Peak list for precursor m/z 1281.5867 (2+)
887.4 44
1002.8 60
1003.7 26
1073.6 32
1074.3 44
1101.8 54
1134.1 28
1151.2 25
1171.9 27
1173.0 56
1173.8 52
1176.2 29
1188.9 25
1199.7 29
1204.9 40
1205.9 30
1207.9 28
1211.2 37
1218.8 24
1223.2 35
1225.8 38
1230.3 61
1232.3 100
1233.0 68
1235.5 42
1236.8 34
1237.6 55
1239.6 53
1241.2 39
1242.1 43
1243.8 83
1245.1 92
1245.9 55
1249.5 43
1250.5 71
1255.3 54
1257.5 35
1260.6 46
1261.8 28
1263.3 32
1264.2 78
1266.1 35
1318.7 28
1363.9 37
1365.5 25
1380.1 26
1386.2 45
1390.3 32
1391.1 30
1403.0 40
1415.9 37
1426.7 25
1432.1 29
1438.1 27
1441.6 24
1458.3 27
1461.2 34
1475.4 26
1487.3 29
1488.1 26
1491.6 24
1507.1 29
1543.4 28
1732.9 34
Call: SEGPEEAEN(deam)IDFAAVTNEGGIQAGR
Conf.: very low
Lower-ranked matches: SEGPEEAENIDFAAVTNEGGIQAGR with an M+1 precursor (very low)
Precursor neutral mass: 2561.159 Da
Annotated peaks under the best match: 1002.8 y10, 1003.7 y10 13C, 1101.8 y11, 1173.0 y12, 1173.8 y12 13C, 1243.8 y13

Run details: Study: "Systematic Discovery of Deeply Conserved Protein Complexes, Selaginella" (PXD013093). The sample is from Selaginella moellendorffii. The sample: run type: fraction series; material: green tissue; extract: native protein extract, size exclusion chromatography; fraction: SEC fraction 20. The peptides result from digestion with trypsin. Data acquired on Orbitrap Fusion Lumos. The fragment scans are low resolution (about ±0.5 m/z).